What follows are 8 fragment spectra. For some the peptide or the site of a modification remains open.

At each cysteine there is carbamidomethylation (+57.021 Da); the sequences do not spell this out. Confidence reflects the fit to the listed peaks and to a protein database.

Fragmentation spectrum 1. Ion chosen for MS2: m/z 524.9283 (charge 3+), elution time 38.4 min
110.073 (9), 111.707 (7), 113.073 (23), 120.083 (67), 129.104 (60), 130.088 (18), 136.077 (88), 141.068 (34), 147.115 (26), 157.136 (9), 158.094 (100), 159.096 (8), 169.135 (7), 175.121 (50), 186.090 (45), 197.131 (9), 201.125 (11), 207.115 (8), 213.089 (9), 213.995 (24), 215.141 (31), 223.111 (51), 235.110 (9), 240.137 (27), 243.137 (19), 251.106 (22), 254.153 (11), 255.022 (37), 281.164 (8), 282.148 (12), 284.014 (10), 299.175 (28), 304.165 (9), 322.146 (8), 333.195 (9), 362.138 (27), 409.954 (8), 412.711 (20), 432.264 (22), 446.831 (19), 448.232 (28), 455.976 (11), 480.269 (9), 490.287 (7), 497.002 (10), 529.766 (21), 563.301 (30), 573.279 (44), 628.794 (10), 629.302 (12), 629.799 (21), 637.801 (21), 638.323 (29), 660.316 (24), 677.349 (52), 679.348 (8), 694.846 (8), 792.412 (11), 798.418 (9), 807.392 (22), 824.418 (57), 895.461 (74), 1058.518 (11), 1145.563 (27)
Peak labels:
120.083	Imm-F
136.077	Imm-Y
158.094	a2
159.096	a2 13C
186.090	b2
281.164	b3-H2O
282.148	b3-NH3
299.175	b3
412.711	y7²⁺
448.232	y8²⁺
529.766	y9²⁺
573.279	y10²⁺
628.794	y11-H2O²⁺
629.302	y11-NH3²⁺
637.801	y11²⁺
677.349	y6
807.392	y7-NH3
824.418	y7
895.461	y8
1058.518	y9
1145.563	y10
Matches:
1. NALESYAFNMKSVV, probability 0.90
From protein: Heat shock 70 kDa protein 1-like (HSPA1L, P34931)
Location: 542-555

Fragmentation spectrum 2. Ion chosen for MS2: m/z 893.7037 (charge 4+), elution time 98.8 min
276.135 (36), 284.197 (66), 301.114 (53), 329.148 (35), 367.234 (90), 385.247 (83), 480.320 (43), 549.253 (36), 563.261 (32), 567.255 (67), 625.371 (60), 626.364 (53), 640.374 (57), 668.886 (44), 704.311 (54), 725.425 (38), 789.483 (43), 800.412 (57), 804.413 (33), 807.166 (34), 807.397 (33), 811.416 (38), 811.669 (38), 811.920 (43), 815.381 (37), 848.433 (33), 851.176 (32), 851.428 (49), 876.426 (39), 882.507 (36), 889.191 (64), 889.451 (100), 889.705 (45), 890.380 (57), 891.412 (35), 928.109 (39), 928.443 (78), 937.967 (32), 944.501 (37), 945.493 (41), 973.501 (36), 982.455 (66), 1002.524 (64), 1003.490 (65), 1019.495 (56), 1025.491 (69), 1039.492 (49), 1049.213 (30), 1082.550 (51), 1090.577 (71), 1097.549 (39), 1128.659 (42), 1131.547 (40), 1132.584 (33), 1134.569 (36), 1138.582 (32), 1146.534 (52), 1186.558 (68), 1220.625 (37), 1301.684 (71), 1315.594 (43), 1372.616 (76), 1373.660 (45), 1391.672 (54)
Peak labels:
284.197	b3
329.148	y2
367.234	b4-H2O
385.247	b4
480.320	b5-H2O
549.253	y4-H2O
567.255	y4
704.311	y5
789.483	b7
882.507	b16²⁺
889.191	prec-NH3⁴⁺
890.380	y6
928.109	y22³⁺
928.443	y22³⁺ 13C
982.455	y23³⁺
1003.490	y7
1090.577	b19²⁺
1128.659	b10
1220.625	b21²⁺
1373.660	y10-H2O
1391.672	y10
Matches:
1. GILTLKYPIEHGIITNWDDMEKIWHHTFY picked at isotope +1, probability 0.90

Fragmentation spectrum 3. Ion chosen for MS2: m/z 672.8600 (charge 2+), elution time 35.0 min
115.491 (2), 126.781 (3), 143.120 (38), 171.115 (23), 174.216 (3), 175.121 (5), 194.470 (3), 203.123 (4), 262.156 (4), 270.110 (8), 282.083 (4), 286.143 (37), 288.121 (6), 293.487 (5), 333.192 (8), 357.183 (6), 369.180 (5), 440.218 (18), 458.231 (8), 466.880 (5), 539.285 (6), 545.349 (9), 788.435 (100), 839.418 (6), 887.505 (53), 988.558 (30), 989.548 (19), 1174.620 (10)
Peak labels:
143.120	a2
171.115	b2
175.121	y1
262.156	y2
270.110	DAT-H2O internal
286.143	b3
288.121	DAT internal
333.192	y3
357.183	b4
440.218	b5-H2O
458.231	b5
539.285	b6-H2O
545.349	y5
788.435	y7
887.505	y8
988.558	y9
1174.620	y11
Matches:
1. AVDATVNQ(deam)VLASR, probability 0.50
2. AVDATVN(deam)QVLASR, probability 0.40
The doubt is over which residue is modified.
From protein: Protein disulfide-isomerase A6 (PDIA6, Q15084)
Location: 219-231

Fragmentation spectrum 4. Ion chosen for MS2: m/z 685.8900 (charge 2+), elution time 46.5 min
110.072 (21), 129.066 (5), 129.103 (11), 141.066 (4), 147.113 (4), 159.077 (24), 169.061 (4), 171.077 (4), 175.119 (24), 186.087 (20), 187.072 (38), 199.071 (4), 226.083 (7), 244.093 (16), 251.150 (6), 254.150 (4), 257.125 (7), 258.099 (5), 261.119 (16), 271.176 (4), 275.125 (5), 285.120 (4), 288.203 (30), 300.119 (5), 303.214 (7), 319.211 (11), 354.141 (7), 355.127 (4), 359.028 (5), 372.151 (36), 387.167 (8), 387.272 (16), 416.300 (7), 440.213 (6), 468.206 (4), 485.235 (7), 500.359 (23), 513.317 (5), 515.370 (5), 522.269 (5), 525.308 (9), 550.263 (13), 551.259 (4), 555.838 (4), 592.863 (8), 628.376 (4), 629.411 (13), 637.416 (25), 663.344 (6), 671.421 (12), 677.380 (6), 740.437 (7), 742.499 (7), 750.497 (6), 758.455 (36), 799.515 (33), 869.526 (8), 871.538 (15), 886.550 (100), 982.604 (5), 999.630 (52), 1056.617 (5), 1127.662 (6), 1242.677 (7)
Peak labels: -
Matches: not identified

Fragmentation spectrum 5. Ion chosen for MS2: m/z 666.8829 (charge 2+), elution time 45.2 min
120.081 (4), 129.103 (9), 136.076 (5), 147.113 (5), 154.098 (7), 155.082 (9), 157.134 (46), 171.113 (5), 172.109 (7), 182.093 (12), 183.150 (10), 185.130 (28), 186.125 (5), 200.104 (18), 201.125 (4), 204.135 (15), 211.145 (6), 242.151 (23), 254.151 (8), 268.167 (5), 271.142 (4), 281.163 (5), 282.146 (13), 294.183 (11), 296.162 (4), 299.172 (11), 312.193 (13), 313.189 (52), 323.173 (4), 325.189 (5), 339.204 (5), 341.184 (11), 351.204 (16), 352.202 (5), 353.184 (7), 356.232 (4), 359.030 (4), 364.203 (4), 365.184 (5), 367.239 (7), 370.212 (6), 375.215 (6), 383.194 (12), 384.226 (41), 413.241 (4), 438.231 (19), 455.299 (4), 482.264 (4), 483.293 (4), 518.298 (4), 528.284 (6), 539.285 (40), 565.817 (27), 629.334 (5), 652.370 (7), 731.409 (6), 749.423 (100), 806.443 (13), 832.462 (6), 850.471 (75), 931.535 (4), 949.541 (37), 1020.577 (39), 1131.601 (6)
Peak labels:
120.081	Imm-F
129.103	y1-H2O
147.113	y1
157.134	a2
171.113	AV internal
172.109	QA-CO internal
183.150	PI-CO internal
185.130	b2
186.125	y2-H2O
200.104	QA internal
201.125	VT internal
204.135	y2
211.145	PI internal
242.151	LQ internal
294.183	TPI-H2O internal
296.162	b3-NH3
299.172	QAV internal
312.193	TPI internal
313.189	b3
351.204	y3
356.232	a4
375.215	y7²⁺
384.226	b4
413.241	TPIT internal
455.299	a5
483.293	b5
539.285	y5
565.817	y11-H2O²⁺
652.370	y6
731.409	y7-H2O
749.423	y7
832.462	y8-H2O
850.471	y8
931.535	y9-H2O
949.541	y9
1020.577	y10
1131.601	y11-NH3
Matches:
1. ALQAVTPITSFGK, probability 0.99
From protein: DCC-interacting protein 13-beta (APPL2, Q8NEU8)
Location: 394-406

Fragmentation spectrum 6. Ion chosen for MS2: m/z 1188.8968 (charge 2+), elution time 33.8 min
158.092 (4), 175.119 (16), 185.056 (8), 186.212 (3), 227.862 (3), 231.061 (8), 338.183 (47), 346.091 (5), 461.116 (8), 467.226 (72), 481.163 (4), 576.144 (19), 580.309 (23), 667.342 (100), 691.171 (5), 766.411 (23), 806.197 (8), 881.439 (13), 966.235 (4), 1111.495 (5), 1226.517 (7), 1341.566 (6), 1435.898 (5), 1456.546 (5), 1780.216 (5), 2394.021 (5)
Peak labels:
158.092	y1-NH3
175.119	y1
231.061	b2
338.183	y2
346.091	b3
461.116	b4
467.226	y3
576.144	b5
580.309	y4
667.342	y5
691.171	b6
766.411	y6
806.197	b7
881.439	y7
1111.495	y9
1226.517	y10
Matches:
1. DDDDDDDDDDDDDDVSIEYR, probability 0.99
From protein: Sarcoplasmic reticulum histidine-rich calcium-binding protein (HRC, P23327)
Location: 248-267

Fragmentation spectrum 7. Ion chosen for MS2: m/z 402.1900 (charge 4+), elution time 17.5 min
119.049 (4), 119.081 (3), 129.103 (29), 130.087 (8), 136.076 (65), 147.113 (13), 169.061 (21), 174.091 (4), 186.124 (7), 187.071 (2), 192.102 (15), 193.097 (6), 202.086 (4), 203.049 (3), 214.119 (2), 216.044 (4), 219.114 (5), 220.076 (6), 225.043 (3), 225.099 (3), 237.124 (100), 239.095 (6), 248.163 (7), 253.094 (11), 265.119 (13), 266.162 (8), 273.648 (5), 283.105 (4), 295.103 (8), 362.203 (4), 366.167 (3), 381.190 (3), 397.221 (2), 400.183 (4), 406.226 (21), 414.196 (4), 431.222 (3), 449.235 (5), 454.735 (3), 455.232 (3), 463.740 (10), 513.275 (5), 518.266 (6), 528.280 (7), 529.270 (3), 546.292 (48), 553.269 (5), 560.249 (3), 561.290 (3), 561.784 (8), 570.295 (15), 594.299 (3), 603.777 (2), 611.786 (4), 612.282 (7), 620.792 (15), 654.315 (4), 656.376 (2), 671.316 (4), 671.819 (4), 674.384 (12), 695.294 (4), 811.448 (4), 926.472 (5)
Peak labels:
129.103	y1-H2O
130.087	y1-NH3
136.076	Imm-Y
147.113	y1
186.124	NV-CO internal
214.119	NV internal
225.099	DH-CO internal
248.163	y2
253.094	DH internal
266.162	HK internal
273.648	y5²⁺
362.203	y3
381.190	DHK internal
397.221	y7-H2O²⁺
400.183	PSNT internal
406.226	y7²⁺
431.222	y4-H2O
449.235	y4
454.735	y8-H2O²⁺
463.740	y8²⁺
513.275	y9²⁺
528.280	y5-H2O
546.292	y5
561.290	y10-H2O²⁺
561.784	y10-NH3²⁺
570.295	y10²⁺
656.376	y6-H2O
674.384	y6
811.448	y7
926.472	y8
Matches:
1. (ac)-YTCNVDHKPSNTK, probability 0.99

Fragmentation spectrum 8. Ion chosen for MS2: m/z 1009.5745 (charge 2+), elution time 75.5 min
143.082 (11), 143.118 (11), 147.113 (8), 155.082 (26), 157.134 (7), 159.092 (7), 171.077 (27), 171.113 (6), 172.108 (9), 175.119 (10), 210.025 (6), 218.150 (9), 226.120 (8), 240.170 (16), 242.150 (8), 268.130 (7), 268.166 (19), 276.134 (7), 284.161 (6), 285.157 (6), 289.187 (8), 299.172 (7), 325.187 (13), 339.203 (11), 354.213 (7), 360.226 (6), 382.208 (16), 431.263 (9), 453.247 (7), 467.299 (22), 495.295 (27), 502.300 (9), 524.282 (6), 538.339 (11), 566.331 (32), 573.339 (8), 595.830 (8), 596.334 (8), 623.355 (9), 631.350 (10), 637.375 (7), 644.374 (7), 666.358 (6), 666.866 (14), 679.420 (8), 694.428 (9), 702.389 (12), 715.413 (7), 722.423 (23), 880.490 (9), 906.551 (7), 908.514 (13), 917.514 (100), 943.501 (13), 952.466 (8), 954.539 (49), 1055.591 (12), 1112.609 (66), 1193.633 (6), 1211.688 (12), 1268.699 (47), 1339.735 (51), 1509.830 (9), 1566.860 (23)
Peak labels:
143.082	AA internal
143.118	GI-CO internal
147.113	y1
155.082	PG internal
157.134	a2
171.113	GI internal
218.150	y2
242.150	GIA internal
268.166	IPG internal
285.157	GIGG internal
289.187	y3
299.172	GGIA internal
325.187	PGIG internal
339.203	b4
360.226	y4
382.208	PGIGG internal
431.263	y5
453.247	PAAAAA internal
495.295	PGIGGI internal
502.300	y6
538.339	a7
566.331	b7
573.339	y7
644.374	y8
679.420	b8
715.413	y9
906.551	b11
908.514	y23-H2O²⁺
917.514	y23²⁺
954.539	y12
1055.591	y13
1112.609	y14
1211.688	y15
1268.699	y16
1339.735	y17
1509.830	y19
1566.860	y20
Matches:
1. AIPGIGGIAGVGTPAAAAAAAAAAK, probability 0.99
From protein: Elastin (ELN, P15502)
Location: 288-312

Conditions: Biological source: Homo sapiens. Fragmentation was carried out by HCD.